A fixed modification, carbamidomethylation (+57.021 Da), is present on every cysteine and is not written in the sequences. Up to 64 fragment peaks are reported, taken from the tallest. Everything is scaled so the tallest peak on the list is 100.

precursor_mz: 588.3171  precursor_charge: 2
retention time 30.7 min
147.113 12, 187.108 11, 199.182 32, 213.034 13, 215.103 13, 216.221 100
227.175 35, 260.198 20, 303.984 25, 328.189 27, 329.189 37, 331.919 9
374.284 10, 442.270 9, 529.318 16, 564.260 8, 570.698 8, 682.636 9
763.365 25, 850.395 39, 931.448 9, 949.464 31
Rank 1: LLVSGAASSQDK
Confidence: high
Mods: none; Calculated mass: 1174.6194 Da; Mass error: +0.2 ppm; Matched intensity: 38%; Backbone bonds with an ion: 5 of 11; Taxon: Danio rerio; Residues the ladder does not order: G5-A7, S8-D11
Peak identities: 147.113 y1, 564.260 y5, 763.365 y8, 850.395 y9, 949.464 y10, 227.175 b2, 931.448 y10-H2O, 199.182 a2

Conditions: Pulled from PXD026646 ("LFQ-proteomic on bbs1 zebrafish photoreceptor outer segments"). The sample was prepared from Danio rerio. Recorded for this sample: material: photoreceptor outer segments (retina); genotype: bbs1 knockout; time: adult, 5 months; extract: sucrose gradient enriched outer segments. Enzymatic digestion was performed using trypsin. Recorded with HCD fragmentation (instrument: Q Exactive HF).